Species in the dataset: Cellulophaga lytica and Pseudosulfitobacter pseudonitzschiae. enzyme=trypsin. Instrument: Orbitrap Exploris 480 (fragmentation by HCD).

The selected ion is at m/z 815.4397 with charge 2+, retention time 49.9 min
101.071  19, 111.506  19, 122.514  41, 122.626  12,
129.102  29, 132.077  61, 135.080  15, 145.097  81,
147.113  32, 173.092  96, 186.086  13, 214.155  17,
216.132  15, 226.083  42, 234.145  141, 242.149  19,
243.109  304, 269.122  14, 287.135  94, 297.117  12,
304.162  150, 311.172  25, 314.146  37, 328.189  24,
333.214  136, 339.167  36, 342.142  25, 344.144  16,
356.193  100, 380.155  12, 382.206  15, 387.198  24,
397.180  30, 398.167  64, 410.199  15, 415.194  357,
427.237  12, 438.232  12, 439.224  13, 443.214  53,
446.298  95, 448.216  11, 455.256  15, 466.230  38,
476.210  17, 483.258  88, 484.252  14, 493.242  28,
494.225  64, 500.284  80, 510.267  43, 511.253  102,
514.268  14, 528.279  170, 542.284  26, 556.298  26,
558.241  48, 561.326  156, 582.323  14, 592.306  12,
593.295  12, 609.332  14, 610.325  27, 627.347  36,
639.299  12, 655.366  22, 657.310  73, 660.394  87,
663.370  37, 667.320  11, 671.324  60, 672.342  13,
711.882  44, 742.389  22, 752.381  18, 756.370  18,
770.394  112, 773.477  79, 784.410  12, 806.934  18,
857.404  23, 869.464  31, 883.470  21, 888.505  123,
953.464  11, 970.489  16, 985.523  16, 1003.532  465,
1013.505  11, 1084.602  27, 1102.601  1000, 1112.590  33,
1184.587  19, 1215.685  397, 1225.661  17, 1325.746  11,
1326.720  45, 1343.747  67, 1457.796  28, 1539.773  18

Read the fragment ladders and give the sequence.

The precursor at m/z 815.4397, charge 2+, has a neutral mass of 1628.865 Da.

y ions, from the C-terminus, starting at water plus a proton (19.018):
y1 147.113: +128.095 = K
y2 234.145: +87.032 = S
y3 333.214: +99.069 = V
y4 446.298: +113.084 = L/I
y5 561.326: +115.028 = D
y6 660.394: +99.068 = V
y7 773.477: +113.083 = L/I
y8 888.505: +115.028 = D
y9 1003.532: +115.027 = D
y10 1102.601: +99.069 = V
y11 1215.685: +113.084 = L/I
y12 1343.747: +128.062 = Q
y13 1457.796: +114.049 = N
End of the y ladder to MH+: 172.08 = a mass that would fit A + T

We read the b series from the N-terminus, starting from a proton (1.007):
b2 173.092: +172.085 = a mass that would fit A + T
b3 287.135: +114.043 = N
b4 415.194: +128.059 = Q
b5 528.279: +113.085 = L/I
b6 627.347: +99.068 = V
b8 857.404: +230.057 = perhaps D + D
b9 970.489: +113.085 = L/I
b11 1184.587: +214.098 = a mass that would fit D + V

Reading, N- to C-terminus: [172.085]NQLVDDLVDLVSK (unresolved stretches are given as masses). L stands for leucine or isoleucine, which have the same mass.

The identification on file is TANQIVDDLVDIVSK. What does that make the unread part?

172.085 Da is TA, whose residues add up to 172.085.
Calculated mass 1628.862 Da; observed 1628.865 Da.

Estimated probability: 99%
What each peak is:
imm. Q: 101.071
y1-H2O: 129.102
a2: 145.097
y1: 147.113
b2: 173.092
AN internal: 186.086
QI-CO internal: 214.155
y2-H2O: 216.132
y2: 234.145
QI internal: 242.149
NQ internal: 243.109
b3-H2O: 269.122
b3: 287.135
ANQ internal: 314.146
IVD internal: 328.189
y3: 333.214
DDL internal: 344.144
NQI internal: 356.193
a4: 387.198
b4-H2O: 397.180
b4-NH3: 398.167
b4: 415.194
IVDD internal: 443.214
y4: 446.298
a5: 500.284
b5-H2O: 510.267
b5-NH3: 511.253
b5: 528.279
y5: 561.326
b6-H2O: 609.332
b6-NH3: 610.325
b6: 627.347
y6: 660.394
y12-H2O++: 663.370
y7: 773.477
precursor-NH3++: 806.934
b8: 857.404
y8: 888.505
b9-NH3: 953.464
b9: 970.489
y9-H2O: 985.523
y9: 1003.532
y10: 1102.601
b11: 1184.587
y11: 1215.685
y12-NH3: 1326.720
y12: 1343.747
y13: 1457.796